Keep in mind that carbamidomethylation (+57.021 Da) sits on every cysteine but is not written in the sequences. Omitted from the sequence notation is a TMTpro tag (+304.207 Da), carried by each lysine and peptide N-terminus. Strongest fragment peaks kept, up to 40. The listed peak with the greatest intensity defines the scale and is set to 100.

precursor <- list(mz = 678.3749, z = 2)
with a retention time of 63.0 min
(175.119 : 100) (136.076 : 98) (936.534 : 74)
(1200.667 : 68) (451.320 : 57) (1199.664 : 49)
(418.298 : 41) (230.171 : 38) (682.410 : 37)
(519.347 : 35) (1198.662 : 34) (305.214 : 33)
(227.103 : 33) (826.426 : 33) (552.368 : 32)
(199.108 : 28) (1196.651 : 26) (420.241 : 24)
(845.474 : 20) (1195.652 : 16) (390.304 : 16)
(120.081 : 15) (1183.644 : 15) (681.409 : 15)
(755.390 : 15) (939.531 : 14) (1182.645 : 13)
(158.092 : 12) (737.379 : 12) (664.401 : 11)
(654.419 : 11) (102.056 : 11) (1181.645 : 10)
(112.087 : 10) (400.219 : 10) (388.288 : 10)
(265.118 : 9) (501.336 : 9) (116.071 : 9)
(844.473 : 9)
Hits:
1) DFSTAILER | 90%
Mods: only the fixed ones
Elemental formula: C54[13C]7H99N13[15N]2O19
Calculated monoisotopic mass: 1354.7417 Da
Bonds covered: 4 of 8
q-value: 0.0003
Precursor neutral mass: 1354.735 Da
Peak labels:
175.119	y1
305.214	whole tag
826.426	b5
420.241	b1
120.081	immonium F
1183.644	b8 iso2
755.390	b4
1182.645	b8 iso1
158.092	y1-NH3
737.379	b4-H2O
102.056	immonium E
1181.645	b8
112.087	immonium R-NH3
400.219	y3-NH3

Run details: The sample was obtained from Arabidopsis thaliana. Recorded for this sample: material: seedlings; medium: MS solid medium. Cleaved with trypsin. These are HCD spectra acquired on Q Exactive HF.